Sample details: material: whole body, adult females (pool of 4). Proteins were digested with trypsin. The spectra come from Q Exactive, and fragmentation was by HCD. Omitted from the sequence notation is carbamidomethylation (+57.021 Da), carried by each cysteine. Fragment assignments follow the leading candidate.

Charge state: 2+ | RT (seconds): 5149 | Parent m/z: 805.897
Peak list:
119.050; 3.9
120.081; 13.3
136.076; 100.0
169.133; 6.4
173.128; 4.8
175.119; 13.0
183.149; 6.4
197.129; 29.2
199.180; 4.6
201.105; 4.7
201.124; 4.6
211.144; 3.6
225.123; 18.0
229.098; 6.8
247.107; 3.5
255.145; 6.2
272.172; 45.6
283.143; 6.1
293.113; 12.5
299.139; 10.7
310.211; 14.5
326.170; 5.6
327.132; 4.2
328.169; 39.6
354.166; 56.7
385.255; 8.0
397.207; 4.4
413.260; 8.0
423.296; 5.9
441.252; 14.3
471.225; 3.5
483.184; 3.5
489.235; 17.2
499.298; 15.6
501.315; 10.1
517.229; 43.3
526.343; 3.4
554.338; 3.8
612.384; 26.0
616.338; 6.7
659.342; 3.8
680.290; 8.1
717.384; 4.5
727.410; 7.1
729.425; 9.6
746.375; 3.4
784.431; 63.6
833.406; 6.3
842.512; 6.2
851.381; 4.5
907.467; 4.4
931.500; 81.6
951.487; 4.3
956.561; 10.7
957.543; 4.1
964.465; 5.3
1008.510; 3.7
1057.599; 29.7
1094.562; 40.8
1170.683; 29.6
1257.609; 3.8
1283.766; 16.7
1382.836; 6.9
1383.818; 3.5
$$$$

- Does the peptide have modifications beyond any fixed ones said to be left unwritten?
  Yes; cyclisation to pyroglutamate on the N-terminus.

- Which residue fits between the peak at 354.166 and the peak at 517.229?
  Delta = 163.063; match: tyrosine (Y) (residue mass 163.063).

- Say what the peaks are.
  y1 +R: 175.119
y2 +P: 272.172
y3 +L: 385.255
y4 +N: 499.298
y5 +I: 612.384
y6 +D: 727.410
y7 +G: 784.431
y8 +F: 931.500
y9 +Y: 1094.562
b2 +[Gln->pyro-Glu]-QI: 225.123
b3 +E: 354.166
b4 +Y: 517.229
b5 +Y: 680.290
y2-NH3: 255.145
a2: 197.129
a3: 326.170
a4: 489.235
LP-CO internal: 183.149
LP internal: 211.144
EY internal: 293.113
YY-CO internal: 299.139
YY internal: 327.132
YFGD internal: 483.184
immonium F: 120.081
immonium Y: 136.076

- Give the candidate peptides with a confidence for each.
  * [Gln->pyro-Glu]-QIEYYFGDINLPR | near certain
Likely interfering peptide: MPVILTNLIDNLVR (2+, m/z 805.97): b2 229.098, b3 328.169, b4 441.252, y4 501.315, b5 554.338, y5 616.338, y6 729.425, y7 842.512, y9 1057.599, y10 1170.683, y11 1283.766, y12 1382.836